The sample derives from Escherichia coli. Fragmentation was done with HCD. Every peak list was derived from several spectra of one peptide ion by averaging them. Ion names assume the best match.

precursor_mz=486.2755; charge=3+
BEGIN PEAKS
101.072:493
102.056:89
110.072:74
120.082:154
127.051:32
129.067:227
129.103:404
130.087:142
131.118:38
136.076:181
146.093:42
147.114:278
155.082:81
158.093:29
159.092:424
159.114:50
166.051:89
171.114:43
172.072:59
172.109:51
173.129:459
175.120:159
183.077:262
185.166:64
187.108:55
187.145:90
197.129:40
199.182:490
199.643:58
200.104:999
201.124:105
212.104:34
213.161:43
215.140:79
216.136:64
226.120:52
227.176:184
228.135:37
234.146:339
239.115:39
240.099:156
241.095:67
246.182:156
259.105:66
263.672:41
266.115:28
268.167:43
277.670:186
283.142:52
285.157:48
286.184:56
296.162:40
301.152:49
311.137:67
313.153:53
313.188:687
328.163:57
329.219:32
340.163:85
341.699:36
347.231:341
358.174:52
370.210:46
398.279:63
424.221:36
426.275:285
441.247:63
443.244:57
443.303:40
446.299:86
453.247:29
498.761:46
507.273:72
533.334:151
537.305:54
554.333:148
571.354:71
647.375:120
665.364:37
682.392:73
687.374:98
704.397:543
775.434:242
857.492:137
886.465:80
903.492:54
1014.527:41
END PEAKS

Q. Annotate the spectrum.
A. 101.072 (imm(Q)); 129.067 (internal-AG); 129.103 (y1-H2O); 130.087 (y1-NH3); 147.114 (y1); 159.114 (internal-SV-CO); 172.072 (internal-GN); 172.109 (a2); 173.129 (internal-LS-CO); 183.077 (b2-NH3); 185.166 (internal-VL-CO); 187.108 (internal-SV); 199.182 (internal-II-CO); 200.104 (b2); 201.124 (internal-LS); 213.161 (internal-VL); 215.140 (y4-NH3++); 216.136 (y2-H2O); 227.176 (internal-II); 234.146 (y2); 241.095 (internal-GNS-H2O); 259.105 (internal-GNS); 283.142 (internal-NSV-H2O); 296.162 (b3-NH3); 301.152 (internal-NSV); 313.188 (b3); 328.163 (internal-QQA); 329.219 (y3-H2O); 347.231 (y3); 358.174 (internal-GNSV); 370.210 (internal-IQQ); 398.279 (a4); 426.275 (b4); 441.247 (internal-IQQA); 443.244 (y9-H2O++); 446.299 (y4); 507.273 (y10-H2O++); 533.334 (y5); 537.305 (b5-NH3); 554.333 (b5); 647.375 (y6); 665.364 (b6-NH3); 682.392 (b6); 687.374 (y7-NH3); 704.397 (y7); 775.434 (y8); 886.465 (y9-NH3); 903.492 (y9); 1014.527 (y10-NH3)

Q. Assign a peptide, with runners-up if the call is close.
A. AQIIQQAGNSVLSK - 0.99